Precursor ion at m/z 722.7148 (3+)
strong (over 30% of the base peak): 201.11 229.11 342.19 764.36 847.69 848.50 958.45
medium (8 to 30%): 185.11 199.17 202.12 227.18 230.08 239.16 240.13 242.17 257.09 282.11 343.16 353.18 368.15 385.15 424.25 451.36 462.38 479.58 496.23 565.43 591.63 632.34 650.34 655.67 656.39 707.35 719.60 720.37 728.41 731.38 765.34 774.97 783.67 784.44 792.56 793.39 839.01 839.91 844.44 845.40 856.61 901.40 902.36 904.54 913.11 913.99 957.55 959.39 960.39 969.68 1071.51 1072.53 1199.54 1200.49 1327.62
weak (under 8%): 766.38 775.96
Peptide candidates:
- DILLQQQQQLGHGGPEAAPR(+10.01): high, 99%
Chemical formula: C86[13C]6H150N26[15N]4O30
Calculated mass: 2165.1217 Da
Error: +0.4 ppm
Share of listed intensity explained: 55%
Bond coverage: 17 of 19
Source protein: Interferon regulatory factor 2-binding protein 2 (IRF2BP2, Q7Z5L9)
Residues: 90-109
Identified fragments:
- 185.11: y1
- 201.11: a2
- 229.11: b2
- 282.11: y2
- 342.19: b3
- 353.18: y3
- 424.25: y4
- 451.36: y9(2+)
- 632.34: y6-H2O
- 650.34: y6
- 707.35: y7
- 728.41: y14(2+)
- 764.36: y8
- 765.34: y8 isotope
- 792.56: y15(2+)
- 856.61: y16(2+)
- 901.40: y9
- 902.36: y9 isotope
- 913.11: y17(2+)
- 958.45: y10
- 959.39: y10 isotope
- 969.68: y18(2+)
- 1071.51: y11
- 1072.53: y11 isotope
- 1199.54: y12
- 1200.49: y12 isotope
- 1327.62: y13

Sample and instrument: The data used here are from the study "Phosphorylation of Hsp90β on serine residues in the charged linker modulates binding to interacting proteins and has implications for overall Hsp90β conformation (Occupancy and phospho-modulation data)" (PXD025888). organism=Homo sapiens. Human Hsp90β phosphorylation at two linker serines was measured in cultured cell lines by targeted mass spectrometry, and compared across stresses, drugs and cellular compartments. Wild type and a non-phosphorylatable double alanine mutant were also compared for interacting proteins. Spectra from Orbitrap Fusion. MS2 resolution: low (0.5 m/z tolerance).